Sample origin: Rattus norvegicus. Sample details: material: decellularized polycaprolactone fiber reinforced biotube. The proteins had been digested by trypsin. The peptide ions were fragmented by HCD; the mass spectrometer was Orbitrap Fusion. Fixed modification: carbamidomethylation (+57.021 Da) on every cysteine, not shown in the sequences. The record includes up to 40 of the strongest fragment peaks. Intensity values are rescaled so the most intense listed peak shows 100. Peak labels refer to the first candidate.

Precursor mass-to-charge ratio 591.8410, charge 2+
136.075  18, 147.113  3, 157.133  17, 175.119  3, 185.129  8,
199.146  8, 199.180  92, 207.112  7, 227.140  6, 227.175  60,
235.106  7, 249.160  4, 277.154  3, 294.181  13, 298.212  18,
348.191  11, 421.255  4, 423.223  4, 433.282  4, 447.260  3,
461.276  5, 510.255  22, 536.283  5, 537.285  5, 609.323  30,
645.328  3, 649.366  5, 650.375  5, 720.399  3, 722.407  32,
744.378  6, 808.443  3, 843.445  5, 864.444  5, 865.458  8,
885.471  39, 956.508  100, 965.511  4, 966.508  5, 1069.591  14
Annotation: 956.508 is y8+ | 199.180 is a2+ | 227.175 is b2+ | 885.471 is y7+ | 722.407 is y6+ | 609.323 is y5+ | 510.255 is y4+ | 298.212 is b3+ | 136.075 is imm(Y) | 157.133 is internal LA-CO | 1069.591 is y9+ | 294.181 is y2+ | 348.191 is internal LAY | 185.129 is internal LA | 235.106 is internal AY | 207.112 is internal AY-CO | 461.276 is b4+ | 423.223 is y3+ | 433.282 is a4+ | 447.260 is internal AYIV | 277.154 is y2-NH3+ | 147.113 is y1+
Peptide: LLAYIVSEFK
Conf.: 99%
Alternative assignments: -
Precursor mass error: -1.8 ppm; Explained intensity: 86%; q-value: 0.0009; Organism: Rattus norvegicus